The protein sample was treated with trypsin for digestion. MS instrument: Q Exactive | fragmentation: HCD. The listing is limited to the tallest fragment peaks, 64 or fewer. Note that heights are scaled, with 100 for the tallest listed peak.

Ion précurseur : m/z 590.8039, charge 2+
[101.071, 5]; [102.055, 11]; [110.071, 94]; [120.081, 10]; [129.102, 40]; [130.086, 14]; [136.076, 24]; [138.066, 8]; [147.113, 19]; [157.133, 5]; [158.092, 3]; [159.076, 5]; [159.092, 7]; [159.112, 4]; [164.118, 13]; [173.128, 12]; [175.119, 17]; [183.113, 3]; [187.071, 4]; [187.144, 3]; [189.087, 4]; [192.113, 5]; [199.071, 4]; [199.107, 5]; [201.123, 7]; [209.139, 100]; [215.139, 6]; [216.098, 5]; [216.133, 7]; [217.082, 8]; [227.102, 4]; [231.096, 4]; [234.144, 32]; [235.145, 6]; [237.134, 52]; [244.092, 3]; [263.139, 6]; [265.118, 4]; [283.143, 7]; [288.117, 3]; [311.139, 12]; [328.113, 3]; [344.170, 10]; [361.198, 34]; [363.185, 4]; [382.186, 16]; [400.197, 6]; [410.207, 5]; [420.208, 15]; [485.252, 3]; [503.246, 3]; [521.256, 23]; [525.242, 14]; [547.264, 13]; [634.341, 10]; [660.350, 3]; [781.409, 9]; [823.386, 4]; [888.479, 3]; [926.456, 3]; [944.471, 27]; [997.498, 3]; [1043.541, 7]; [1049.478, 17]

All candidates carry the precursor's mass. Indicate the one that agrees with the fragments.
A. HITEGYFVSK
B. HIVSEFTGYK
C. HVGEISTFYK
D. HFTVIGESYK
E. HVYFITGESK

The answer is E, HVYFITGESK.

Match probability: 0.99
Assignments: 147.113 -> y1, 234.144 -> y2, 363.185 -> y3, 420.208 -> y4, 521.256 -> y5, 634.341 -> y6, 781.409 -> y7, 944.471 -> y8, 1043.541 -> y9, 237.134 -> b2, 400.197 -> b3, 547.264 -> b4, 660.350 -> b5, 129.102 -> y1-H2O, 130.086 -> y1-NH3, 216.133 -> y2-H2O, 503.246 -> y5-H2O, 926.456 -> y8-H2O, 382.186 -> b3-H2O, 209.139 -> a2, 159.076 -> int(TG), 187.071 -> int(GE), 187.144 -> int(IT-CO), 189.087 -> int(ES-CO), 199.071 -> int(ES-H2O), 215.139 -> int(IT), 217.082 -> int(ES), 235.145 -> int(VY-CO), 263.139 -> int(VY), 283.143 -> int(YF-CO), 288.117 -> int(TGE), 311.139 -> int(YF), 410.207 -> int(VYF), 102.055 -> immonium E, 110.071 -> immonium H, 120.081 -> immonium F, 136.076 -> immonium Y